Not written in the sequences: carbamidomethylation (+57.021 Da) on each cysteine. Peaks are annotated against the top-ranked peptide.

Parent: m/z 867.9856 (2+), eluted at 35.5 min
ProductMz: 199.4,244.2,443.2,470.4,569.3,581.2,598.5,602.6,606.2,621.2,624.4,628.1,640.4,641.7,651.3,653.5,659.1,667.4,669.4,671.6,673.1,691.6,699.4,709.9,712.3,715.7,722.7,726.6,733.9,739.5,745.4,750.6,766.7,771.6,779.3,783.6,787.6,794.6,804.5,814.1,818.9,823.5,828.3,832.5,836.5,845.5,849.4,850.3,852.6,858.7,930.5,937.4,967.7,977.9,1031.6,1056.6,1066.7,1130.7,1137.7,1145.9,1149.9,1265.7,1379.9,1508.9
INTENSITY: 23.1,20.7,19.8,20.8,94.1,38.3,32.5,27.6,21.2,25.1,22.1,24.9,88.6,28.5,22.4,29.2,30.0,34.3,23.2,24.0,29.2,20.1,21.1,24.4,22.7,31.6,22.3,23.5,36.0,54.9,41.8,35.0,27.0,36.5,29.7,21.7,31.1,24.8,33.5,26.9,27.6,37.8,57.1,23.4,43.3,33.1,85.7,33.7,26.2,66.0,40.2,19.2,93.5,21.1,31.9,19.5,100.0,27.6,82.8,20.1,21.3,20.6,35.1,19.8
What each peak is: {"y2": 244.2, "y5": 569.3, "y6": 640.4, "y7": 739.5, "y8": 852.6, "y9": 967.7, "y10": 1066.7, "y11": 1137.7, "y12": 1265.7, "y13": 1379.9, "y14": 1508.9, "b4": 470.4, "b5": 598.5, "b6": 669.4, "b6-H2O": 651.3, "b7-H2O": 750.6, "a2": 199.4, "precursor-H2O++": 858.7}
What it could be:
1) LIENQAVDIVAPDLPK, 99%
Theoretical neutral mass: 1733.9564 Da
Mass error: +0.2 ppm
Share of listed intensity explained: 39%
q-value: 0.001
Neutral mass: 1733.957 Da
Stretches of unproven order: P12-L14, P15-K16

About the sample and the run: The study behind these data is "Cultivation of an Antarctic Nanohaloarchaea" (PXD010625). The sample: run type: fraction series; organism: Candidatus Nanohaloarchaeum antarcticus with Halorubrum lacusprofundi (enrichment co-culture); material: cells (whole cell protein extract); extract: SDS-PAGE gel slice, in-gel trypsin digest; fraction: gel slice 175-315 kDa. For digestion, trypsin was used. Spectrometer: Orbitrap Fusion Lumos. Low-resolution MS/MS; allow 0.5 m/z on fragment masses.